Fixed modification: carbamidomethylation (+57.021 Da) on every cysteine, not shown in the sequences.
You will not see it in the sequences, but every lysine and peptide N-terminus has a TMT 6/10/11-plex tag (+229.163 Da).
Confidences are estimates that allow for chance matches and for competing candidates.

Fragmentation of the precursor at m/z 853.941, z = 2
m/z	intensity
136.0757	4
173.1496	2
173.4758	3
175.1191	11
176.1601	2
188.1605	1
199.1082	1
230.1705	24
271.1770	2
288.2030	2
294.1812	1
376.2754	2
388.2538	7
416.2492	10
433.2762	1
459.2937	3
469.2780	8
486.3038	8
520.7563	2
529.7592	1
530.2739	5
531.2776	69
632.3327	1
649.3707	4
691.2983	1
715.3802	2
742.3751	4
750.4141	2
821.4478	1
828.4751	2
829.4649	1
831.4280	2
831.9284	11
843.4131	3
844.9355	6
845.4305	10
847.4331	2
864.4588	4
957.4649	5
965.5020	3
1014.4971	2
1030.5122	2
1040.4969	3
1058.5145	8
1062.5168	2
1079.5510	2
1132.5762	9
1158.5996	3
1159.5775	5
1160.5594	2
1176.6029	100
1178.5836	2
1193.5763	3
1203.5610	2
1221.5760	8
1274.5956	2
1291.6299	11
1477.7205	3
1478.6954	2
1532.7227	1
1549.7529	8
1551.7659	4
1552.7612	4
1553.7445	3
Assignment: WDPNTNTYPTLR
How sure: 99%
Competing matches: -
Modified residues: only the fixed ones
Chemical formula: C74[13C]4H116N19[15N]O23
Species: Chlamydomonas reinhardtii
Observed mass: 1705.867 Da
Stretches of unproven order: P9-T10
What each peak is: {"136.0757": "imm. Y", "175.1191": "y1", "199.1082": "internal-PT", "230.1705": "whole tag", "271.1770": "y2-17", "288.2030": "y2", "388.2538": "a1", "416.2492": "b1", "469.2780": "y4-17", "486.3038": "y4", "531.2776": "b2", "649.3707": "y5", "742.3751": "b4", "750.4141": "y6", "843.4131": "b5", "844.9355": "precursor-18^2", "845.4305": "precursor-17^2", "847.4331": "y7-17", "864.4588": "y7", "957.4649": "b6", "965.5020": "y8", "1030.5122": "a7", "1040.4969": "b7-18", "1058.5145": "b7", "1062.5168": "y9-17", "1079.5510": "y9", "1158.5996": "y10-18", "1159.5775": "y10-17", "1176.6029": "y10", "1193.5763": "a8", "1203.5610": "b8-18", "1221.5760": "b8", "1274.5956": "y11-17", "1291.6299": "y11"}

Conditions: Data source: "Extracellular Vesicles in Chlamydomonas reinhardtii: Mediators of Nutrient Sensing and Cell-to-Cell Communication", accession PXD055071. The sample comes from Chlamydomonas reinhardtii. Sample details: material: extracellular vesicles from culture medium. For digestion, trypsin was used. Instrument: Orbitrap Fusion, HCD.